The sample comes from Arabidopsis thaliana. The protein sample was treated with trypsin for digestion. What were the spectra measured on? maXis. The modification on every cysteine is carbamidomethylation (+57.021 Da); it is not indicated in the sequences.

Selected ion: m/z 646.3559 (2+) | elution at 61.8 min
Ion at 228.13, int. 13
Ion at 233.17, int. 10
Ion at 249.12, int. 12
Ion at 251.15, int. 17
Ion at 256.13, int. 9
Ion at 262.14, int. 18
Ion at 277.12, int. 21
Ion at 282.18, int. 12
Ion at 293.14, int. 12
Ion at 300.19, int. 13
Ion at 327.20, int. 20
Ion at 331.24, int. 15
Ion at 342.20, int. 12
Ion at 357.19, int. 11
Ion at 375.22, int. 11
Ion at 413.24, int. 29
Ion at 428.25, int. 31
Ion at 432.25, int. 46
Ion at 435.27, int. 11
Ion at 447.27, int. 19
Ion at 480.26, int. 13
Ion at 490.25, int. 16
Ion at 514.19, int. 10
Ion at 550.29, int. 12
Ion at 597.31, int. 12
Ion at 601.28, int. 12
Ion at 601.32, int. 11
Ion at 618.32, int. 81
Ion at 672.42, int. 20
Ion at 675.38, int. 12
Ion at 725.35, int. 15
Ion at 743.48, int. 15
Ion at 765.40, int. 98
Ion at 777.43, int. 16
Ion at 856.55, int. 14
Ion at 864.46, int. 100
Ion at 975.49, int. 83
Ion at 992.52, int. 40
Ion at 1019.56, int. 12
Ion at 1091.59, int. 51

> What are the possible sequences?
SIVQVFWGLDK (confidence 99%)

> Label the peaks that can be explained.
y2 at 262.14; y3 at 375.22; y4 at 432.25; y5 at 618.32; y6 at 765.40; y7 at 864.46; y8 at 992.52; y9 at 1091.59; b3 at 300.19; b4 at 428.25; y8-NH3 at 975.49; b3-H2O at 282.18; int. VQ at 228.13; int. VQV at 327.20; int. WGL at 357.19; int. VFWG at 490.25

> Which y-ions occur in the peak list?
y2, y3, y4, y5, y6, y7, y8 and y9.

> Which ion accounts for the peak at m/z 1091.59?
m/z: 1091.59 | Ion: y9 | Description: the last 9 residues (VQVFWGLDK), charge 1+

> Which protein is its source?
V-type proton ATPase catalytic subunit A (VHA-A, O23654), residues 430 to 440; the same sequence is also encoded elsewhere (other genes: 1).